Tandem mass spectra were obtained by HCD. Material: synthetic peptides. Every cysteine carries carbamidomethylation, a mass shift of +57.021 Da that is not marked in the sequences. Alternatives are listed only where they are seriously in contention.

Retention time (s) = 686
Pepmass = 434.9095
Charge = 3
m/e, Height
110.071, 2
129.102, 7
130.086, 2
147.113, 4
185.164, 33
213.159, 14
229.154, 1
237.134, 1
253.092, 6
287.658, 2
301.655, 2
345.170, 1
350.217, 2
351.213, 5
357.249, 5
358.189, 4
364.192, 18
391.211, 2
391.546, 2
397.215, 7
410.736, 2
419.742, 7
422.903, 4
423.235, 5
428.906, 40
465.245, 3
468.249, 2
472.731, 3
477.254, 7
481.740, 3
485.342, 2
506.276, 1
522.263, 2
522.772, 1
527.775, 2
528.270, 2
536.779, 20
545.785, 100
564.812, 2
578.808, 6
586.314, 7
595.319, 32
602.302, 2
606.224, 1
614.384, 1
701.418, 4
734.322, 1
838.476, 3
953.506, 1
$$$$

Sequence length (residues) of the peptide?
Its length is 11 residues.

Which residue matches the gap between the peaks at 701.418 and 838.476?
A gap of 137.058 fits histidine (H), residue mass 137.059.

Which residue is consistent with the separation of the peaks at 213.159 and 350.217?
The match is histidine (H): gap 137.058, residue mass 137.059.

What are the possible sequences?
IVHDHSEKPLK
Estimated confidence: 0.99

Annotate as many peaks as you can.
y1 at 147.11, y3 at 357.25, y4 at 485.34, y5 at 614.38, y6 at 701.42, y6^2 at 351.21, y7 at 838.48, y7^2 at 419.74, y8 at 953.51, y8^2 at 477.25, y9^2 at 545.79, y9^3 at 364.19, y10^2 at 595.32, y10^3 at 397.22, b2 at 213.16, b3 at 350.22, b4 at 465.25, b5 at 602.30, b5^2 at 301.66, b6^2 at 345.17, b9^2 at 522.26, b10^2 at 578.81, y1-18 at 129.10, y1-17 at 130.09, y7-18^2 at 410.74, y8-18^2 at 468.25, y9-18^2 at 536.78, y10-18^2 at 586.31, a2 at 185.16, p-18^3 at 428.91, VH internal at 237.13, HD internal at 253.09, Imm-H at 110.07